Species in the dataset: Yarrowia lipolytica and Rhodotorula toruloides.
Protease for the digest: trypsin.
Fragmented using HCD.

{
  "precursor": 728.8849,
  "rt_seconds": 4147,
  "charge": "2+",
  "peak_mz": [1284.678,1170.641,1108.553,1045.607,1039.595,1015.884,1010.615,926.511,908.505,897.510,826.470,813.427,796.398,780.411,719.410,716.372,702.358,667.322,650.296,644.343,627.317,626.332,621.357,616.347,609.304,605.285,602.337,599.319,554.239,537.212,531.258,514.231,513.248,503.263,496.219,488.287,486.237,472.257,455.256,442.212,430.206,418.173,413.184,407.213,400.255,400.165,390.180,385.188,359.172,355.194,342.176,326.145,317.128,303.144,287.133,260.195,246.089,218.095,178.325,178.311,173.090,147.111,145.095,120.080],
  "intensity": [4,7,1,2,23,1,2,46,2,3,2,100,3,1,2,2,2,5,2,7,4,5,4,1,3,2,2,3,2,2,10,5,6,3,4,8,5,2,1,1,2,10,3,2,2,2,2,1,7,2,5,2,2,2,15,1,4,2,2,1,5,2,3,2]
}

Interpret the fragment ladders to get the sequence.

A neutral mass of 1455.755 Da follows from the precursor at m/z 728.8849 with charge 2+.

Beginning at water plus a proton (19.018), read the y ions from the C-terminus:
y1 147.111: +128.093 = K
y2 260.195: +113.084 = L/I
y4 488.287: +228.092 = tentatively D + L/I, or E + V, or M + P, or N + N, order unknown
y5 602.337: +114.050 = N
y6 716.372: +114.035 = N
y7 813.427: +97.055 = P
y8 926.511: +113.084 = L/I
y9 1039.595: +113.084 = L/I
y10 1170.641: +131.046 = M
y11 1284.678: +114.037 = N
Spacing between the final y ion and MH+: 172.08 = tentatively A + T, order unknown

With a proton (1.007) as the starting point, the b ladder from the N-terminus reads:
b2 173.090: +172.083 = tentatively A + T, order unknown
b3 287.133: +114.043 = N
b4 418.173: +131.040 = M
b5 531.258: +113.085 = L/I
b6 644.343: +113.085 = L/I

Partial sequence: <172.083>NMLLPNN<228.092>LK. L is written for L/I.

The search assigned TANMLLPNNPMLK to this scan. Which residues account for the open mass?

- TA: calculated 172.085, observed 172.083
- PM: calculated 228.093, observed 228.092
The peptide's calculated mass is 1455.758 Da.

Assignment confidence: 99%
Peak annotations:
145.095	a(2)+
147.111	y(1)+
173.090	b(2)+
218.095	internal NM-CO
246.089	internal NM
260.195	y(2)+
287.133	b(3)+
317.128	internal ANM
326.145	internal PNN
359.172	internal NML
390.180	a(4)+
400.165	b(4)-H2O+
407.213	y(7)++
418.173	b(4)+
472.257	internal NMLL
488.287	y(4)+
503.263	a(5)+
513.248	b(5)-H2O+
514.231	b(5)-NH3+
531.258	b(5)+
554.239	internal PNNPM
602.337	y(5)+
616.347	a(6)+
626.332	b(6)-H2O+
627.317	b(6)-NH3+
644.343	b(6)+
667.322	internal PNNPML
716.372	y(6)+
796.398	y(7)-NH3+
813.427	y(7)+
926.511	y(8)+
1039.595	y(9)+
1170.641	y(10)+
1284.678	y(11)+